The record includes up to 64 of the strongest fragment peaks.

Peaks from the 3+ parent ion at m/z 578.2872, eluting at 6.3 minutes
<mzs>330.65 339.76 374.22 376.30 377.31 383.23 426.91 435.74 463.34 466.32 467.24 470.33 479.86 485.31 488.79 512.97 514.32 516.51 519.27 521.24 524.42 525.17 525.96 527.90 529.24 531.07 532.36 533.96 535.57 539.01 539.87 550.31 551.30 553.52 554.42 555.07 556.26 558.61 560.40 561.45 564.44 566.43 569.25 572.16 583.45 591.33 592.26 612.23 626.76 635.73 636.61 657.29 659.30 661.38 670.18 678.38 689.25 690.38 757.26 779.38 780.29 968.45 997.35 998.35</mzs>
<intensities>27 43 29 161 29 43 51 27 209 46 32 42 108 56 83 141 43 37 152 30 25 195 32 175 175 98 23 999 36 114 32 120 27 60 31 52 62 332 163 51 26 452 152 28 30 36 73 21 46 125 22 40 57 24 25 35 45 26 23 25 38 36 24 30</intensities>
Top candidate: [+229.1629]-AT[+79.9663]STSPNSQSSK[+229.1629]
Reliability: weak, 45%
Other candidates: [+229.1629]-ATS[+79.9663]TSPNSQSSK[+229.1629] (very weak, 35%); [+229.1629]-ATSTS[+79.9663]PNSQSSK[+229.1629] (very weak, 10%)
The site of the modification is ambiguous.
From protein: Protein PRRC2C (PRRC2C, Q9Y520); Location: 2690-2701; Precursor neutral mass: 1731.840 Da
Peak assignments, taking the likeliest candidate: y1 +K[+229.1629] 376.30 | y2 +S 463.34 | y3 +S 550.31 | y4 +Q 678.38 | y7^2 +PNS 488.79 | b3 +[+229.1629]-AT[+79.9663]S 569.25 | b5 +TS 757.26 | b7 +PN 968.45 | b10^2 +SQS 635.73 | b5-H3PO4 659.30 | b8-H2O^2 519.27 | y1 M+1 377.31

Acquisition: The sample originates from Homo sapiens. Recorded for this sample: strain: HEK293T; material: cells; extract: phosphopeptide enrichment (Fe-NTA); fraction: 4. Digest: trypsin. Precursors were fragmented using CID; instrument: Orbitrap Fusion Lumos. MS2 resolution: low (0.5 m/z tolerance).